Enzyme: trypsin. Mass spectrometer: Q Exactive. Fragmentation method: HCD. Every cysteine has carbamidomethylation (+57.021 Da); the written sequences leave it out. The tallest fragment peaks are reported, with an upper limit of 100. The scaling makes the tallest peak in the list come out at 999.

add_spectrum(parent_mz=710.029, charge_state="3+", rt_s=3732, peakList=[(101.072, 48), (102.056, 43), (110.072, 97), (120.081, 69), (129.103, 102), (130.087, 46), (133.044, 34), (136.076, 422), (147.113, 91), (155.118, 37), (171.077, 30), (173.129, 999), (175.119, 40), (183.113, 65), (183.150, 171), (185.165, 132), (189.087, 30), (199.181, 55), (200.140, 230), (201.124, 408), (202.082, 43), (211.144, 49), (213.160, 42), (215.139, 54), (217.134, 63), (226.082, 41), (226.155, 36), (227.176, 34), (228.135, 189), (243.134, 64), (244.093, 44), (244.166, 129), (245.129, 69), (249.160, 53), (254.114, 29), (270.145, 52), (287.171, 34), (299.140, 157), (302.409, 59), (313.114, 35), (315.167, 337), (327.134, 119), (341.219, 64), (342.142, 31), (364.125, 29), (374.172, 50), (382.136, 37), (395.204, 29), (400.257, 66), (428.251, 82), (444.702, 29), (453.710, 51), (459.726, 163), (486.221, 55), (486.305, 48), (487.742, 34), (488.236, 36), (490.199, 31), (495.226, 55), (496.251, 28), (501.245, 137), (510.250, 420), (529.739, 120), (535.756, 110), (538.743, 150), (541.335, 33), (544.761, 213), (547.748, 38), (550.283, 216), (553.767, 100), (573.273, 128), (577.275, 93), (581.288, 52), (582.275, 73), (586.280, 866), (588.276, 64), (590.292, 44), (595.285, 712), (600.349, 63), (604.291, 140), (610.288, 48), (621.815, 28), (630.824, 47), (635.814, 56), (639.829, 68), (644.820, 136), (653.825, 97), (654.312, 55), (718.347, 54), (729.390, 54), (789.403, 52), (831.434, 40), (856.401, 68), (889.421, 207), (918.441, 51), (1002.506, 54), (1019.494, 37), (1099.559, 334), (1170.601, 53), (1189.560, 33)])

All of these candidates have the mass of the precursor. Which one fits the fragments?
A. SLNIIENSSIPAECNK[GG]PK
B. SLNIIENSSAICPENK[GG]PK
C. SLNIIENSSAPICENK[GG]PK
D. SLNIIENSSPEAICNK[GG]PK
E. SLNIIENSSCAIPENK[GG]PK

Which one? C, SLNIIENSSAPICENK[GG]PK. Matched b and y ion counts: 10 for A, 12 for B, 14 for C, 9 for D and 11 for E.

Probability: 0.99
Matched peaks: {"a2": 173.129, "b2": 201.124, "b3": 315.167, "y8": 1099.559, "y8 2+": 550.283, "y6": 889.421, "y2": 244.166, "y1-H2O": 129.103, "y1": 147.113, "b4": 428.251, "internal PICENK[GG]": 856.401, "a4": 400.257, "b2-H2O": 183.113, "internal LNI": 341.219, "y4": 600.349, "y5": 729.390, "y7": 1002.506, "y9": 1170.601, "y3": 486.305, "y1-NH3": 130.087, "E immonium": 102.056, "y2-H2O": 226.155, "C(cam) immonium": 133.044, "a3": 287.171, "b5": 541.335}